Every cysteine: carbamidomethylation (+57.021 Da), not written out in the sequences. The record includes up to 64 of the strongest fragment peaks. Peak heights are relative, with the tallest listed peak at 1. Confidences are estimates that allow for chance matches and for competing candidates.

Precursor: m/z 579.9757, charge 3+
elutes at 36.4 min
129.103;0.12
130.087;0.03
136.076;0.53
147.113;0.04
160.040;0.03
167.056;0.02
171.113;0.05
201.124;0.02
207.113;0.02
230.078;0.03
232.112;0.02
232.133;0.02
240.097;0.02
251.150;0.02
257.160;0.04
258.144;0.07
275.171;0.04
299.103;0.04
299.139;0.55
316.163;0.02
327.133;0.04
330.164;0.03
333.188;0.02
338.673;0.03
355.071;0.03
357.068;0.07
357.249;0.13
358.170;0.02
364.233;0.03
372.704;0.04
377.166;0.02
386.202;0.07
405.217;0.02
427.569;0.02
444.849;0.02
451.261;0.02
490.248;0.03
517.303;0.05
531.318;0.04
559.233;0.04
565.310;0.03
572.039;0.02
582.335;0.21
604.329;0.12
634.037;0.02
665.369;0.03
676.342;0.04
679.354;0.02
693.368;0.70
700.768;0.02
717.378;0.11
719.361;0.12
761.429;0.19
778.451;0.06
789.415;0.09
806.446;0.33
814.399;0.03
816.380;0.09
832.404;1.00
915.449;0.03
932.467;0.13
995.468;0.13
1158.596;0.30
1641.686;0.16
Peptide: ILHSNQLVNDSLEQK
Confidence: 0.99
Alternative assignments: none in contention
Modified residues: none
Chemical formula: C74H124N22O26
Precursor error: -0.3 ppm
Backbone bonds with an ion: 10 of 14
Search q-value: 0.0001
Residues whose order the peaks leave open: I1-H3, V8-N9, L12-E13
Fragment annotation: 693.368 is b6, 806.446 is b7, 932.467 is y8, 604.329 is y5, 129.103 is y1-H2O, 719.361 is y6, 789.415 is b7-NH3, 816.380 is y7-NH3, 258.144 is y2-NH3, 386.202 is y3-H2O, 778.451 is a7, 517.303 is y4, 257.160 is y2-H2O, 147.113 is y1, 676.342 is b6-NH3, 275.171 is y2, 565.310 is b5, 364.233 is b3, 130.087 is y1-NH3, 330.164 is int SLE, 915.449 is y8-NH3, 338.673 is b6-NH3++, 665.369 is a6, 451.261 is b4

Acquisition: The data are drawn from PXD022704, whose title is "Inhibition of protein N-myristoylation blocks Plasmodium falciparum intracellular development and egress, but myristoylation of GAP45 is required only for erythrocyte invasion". The sample was prepared from Plasmodium falciparum 3D7. Conditions of this sample: strain: 3D7; material: schizont-stage parasites (saponin-lysed infected erythrocytes); treatment: vehicle (DMSO); time: 11 hours labelling, 34 to 45 hours post-invasion; medium: RPMI 1640 with Albumax II; extract: YnMyr-labelled proteins, neutravidin enriched. Proteolytic enzyme: trypsin. The mass spectrometer was Q Exactive.